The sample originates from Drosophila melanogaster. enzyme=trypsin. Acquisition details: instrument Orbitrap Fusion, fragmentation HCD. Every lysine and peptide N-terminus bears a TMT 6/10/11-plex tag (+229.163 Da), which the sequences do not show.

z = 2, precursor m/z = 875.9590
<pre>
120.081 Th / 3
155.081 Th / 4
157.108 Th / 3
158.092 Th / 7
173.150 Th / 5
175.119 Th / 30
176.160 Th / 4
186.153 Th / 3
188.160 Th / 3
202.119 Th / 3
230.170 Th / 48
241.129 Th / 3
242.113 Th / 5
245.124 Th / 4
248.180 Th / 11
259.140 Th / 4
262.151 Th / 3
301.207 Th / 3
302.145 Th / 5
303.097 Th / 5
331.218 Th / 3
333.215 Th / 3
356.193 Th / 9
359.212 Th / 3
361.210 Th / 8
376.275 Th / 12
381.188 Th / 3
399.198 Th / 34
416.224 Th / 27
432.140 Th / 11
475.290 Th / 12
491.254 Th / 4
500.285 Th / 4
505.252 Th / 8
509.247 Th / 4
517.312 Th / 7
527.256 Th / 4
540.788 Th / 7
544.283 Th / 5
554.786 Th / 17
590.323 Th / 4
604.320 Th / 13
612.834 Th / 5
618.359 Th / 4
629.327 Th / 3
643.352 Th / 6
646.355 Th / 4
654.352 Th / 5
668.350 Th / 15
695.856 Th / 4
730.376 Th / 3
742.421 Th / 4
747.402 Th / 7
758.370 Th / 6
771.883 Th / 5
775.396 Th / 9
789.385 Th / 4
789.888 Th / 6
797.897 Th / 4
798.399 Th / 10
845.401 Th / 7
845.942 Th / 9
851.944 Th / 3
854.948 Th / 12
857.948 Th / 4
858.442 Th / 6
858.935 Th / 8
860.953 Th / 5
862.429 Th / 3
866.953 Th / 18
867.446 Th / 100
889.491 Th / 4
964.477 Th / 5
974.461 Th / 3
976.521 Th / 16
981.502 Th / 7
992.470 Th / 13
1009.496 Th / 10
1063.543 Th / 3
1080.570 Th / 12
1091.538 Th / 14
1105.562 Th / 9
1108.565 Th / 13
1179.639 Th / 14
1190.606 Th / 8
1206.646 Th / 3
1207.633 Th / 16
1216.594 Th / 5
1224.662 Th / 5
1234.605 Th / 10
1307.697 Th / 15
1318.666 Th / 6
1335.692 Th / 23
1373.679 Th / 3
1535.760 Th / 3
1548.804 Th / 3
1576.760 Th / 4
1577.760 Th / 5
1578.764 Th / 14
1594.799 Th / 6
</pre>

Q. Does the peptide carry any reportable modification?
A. No reportable modification.

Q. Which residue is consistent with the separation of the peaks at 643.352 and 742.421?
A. Delta = 99.069; match: valine (V) (residue mass 99.068).

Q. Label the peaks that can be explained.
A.
175.12: y1
262.15: y2
416.22: y4
544.28: y5
643.35: y6
742.42: y7
889.49: y8
976.52: y9
1105.56: y10
1234.61: y11
695.86: y12++
361.21: b1
517.31: b2
646.36: b3
775.40: b4
862.43: b5
1009.50: b6
505.25: b6++
1108.57: b7
554.79: b7++
1207.63: b8
604.32: b8++
1335.69: b9
668.35: b9++
157.11: y1-H2O
158.09: y1-NH3
245.12: y2-NH3
302.15: y3-NH3
399.20: y4-NH3
527.26: y5-NH3
1216.59: y11-H2O
1373.68: y12-NH3
500.29: b2-NH3
629.33: b3-NH3
758.37: b4-NH3
845.40: b5-NH3
992.47: b6-NH3
1091.54: b7-NH3
1190.61: b8-NH3
1318.67: b9-NH3
333.22: a1
618.36: a3
747.40: a4
981.50: a6
1080.57: a7
1179.64: a8
1307.70: a9
866.95: prec-H2O++
867.45: prec-NH3++
155.08: internal PG
242.11: internal PGS
120.08: imm. F
230.17: cleaved tag

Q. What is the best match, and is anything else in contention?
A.
1. MREESFVVQPGSR - 99%

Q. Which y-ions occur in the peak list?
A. y1, y2, y4, y5, y6, y7, y8, y9, y10, y11 and y12.

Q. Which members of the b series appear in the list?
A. b1, b2, b3, b4, b5, b6, b7, b8 and b9.

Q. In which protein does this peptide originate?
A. Phenoloxidase 2 (PPO2, Q9V521), residues 163 to 175.